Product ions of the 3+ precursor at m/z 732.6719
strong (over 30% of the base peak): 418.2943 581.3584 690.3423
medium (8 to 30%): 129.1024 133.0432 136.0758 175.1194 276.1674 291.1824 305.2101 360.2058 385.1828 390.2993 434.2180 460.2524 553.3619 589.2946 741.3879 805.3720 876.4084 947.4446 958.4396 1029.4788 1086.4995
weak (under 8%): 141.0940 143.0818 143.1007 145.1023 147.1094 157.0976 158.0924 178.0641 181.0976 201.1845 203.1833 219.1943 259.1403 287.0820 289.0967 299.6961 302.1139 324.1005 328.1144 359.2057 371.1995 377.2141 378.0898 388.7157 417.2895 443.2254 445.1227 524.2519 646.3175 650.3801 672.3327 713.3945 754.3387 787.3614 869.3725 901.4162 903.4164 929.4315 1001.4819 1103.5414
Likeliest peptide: (+304.21)-IYC(+57.02)C(+57.02)GAGVAADTEM(+15.99)TTR, probability 0.99
Modified residues: an iTRAQ 8-plex tag on the N-terminus, carbamidomethylation on C3, carbamidomethylation on C4 and oxidation on M14; Formula: C82[13C]7H146N25[15N]O32S3; Calculated mass: 2194.9964 Da; Mass error: -1.1 ppm; Protein: Proteasome subunit beta type-10 (Psmb10, Q4KM35); Location: 80-96; Residues the ladder does not order: V8-A10, T12-E13
Peak annotations:
* 175.12 = y1
* 276.17 = y2
* 377.21 = y3
* 524.25 = y4
* 754.34 = y6
* 869.37 = y7
* 418.29 = b1
* 581.36 = b2
* 741.39 = b3
* 901.42 = b4
* 958.44 = b5
* 1029.48 = b6
* 1086.50 = b7
* 158.09 = y1-NH3
* 259.14 = y2-NH3
* 359.21 = y3-H2O
* 460.25 = y4-CH4SO
* 589.29 = y5-CH4SO
* 690.34 = y6-CH4SO
* 805.37 = y7-CH4SO
* 876.41 = y8-CH4SO
* 947.44 = y9-CH4SO
* 1103.54 = y11-CH4SO
* 390.30 = a1
* 553.36 = a2
* 713.39 = a3
* 1001.48 = a6
* 129.10 = internal GV-CO
* 143.08 = internal AA
* 157.10 = internal GV
* 289.10 = internal C(+57.02)GA
* 324.10 = internal YC(+57.02)
* 378.09 = internal C(+57.02)C(+57.02)G
* 133.04 = immonium C(cam)
* 136.08 = immonium Y
* 305.21 = whole tag

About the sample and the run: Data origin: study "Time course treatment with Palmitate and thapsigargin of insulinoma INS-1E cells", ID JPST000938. Origin (species): Rattus rattus. Experimental condition: material: INS-1E insulinoma cells; strain: INS-1E. The sample was digested using trypsin. MS/MS on LTQ Orbitrap Velos, fragmentation by HCD.